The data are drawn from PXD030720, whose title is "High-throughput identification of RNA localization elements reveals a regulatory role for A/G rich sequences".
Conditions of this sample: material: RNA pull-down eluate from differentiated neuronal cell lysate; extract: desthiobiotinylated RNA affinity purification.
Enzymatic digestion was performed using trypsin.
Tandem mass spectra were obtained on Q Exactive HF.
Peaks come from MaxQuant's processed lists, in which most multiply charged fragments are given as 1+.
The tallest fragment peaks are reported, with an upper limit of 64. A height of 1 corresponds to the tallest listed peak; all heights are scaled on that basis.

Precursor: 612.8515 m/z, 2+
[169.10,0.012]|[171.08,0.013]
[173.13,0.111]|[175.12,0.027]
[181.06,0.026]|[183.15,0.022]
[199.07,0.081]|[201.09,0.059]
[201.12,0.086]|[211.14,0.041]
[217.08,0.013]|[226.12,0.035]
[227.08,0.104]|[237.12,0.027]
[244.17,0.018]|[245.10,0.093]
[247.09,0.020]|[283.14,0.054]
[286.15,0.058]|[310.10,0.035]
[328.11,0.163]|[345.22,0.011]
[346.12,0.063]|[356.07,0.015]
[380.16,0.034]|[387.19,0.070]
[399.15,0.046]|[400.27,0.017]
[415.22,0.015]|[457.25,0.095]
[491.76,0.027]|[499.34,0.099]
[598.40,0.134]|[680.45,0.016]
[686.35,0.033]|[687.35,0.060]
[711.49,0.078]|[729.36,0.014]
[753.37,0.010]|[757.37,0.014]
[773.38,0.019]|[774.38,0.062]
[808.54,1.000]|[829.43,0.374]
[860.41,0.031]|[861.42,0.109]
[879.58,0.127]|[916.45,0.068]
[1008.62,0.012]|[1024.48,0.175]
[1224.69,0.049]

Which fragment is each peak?
int AP	169.10
int PL-CO	183.15
b2-H2O	199.07
int EA	201.09
int PL	211.14
b2	217.08
y2	244.17
b3-H2O	328.11
b3	346.12
b4-H2O	399.15
y3	400.27
y4	499.34
y5	598.40
y6	711.49
y7	808.54
y8	879.58
y9	1008.62

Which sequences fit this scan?
ESEAPLVVRPK - confident

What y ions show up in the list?
y2, y3, y4, y5, y6, y7, y8 and y9.

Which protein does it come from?
G-protein coupled receptor-associated sorting protein 2 (Gprasp2, Q8BUY8), residues 29 to 39.

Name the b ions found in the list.
b2 and b3.

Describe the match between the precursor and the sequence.
A theoretical m/z of 612.8510 puts the error at +0.9 ppm.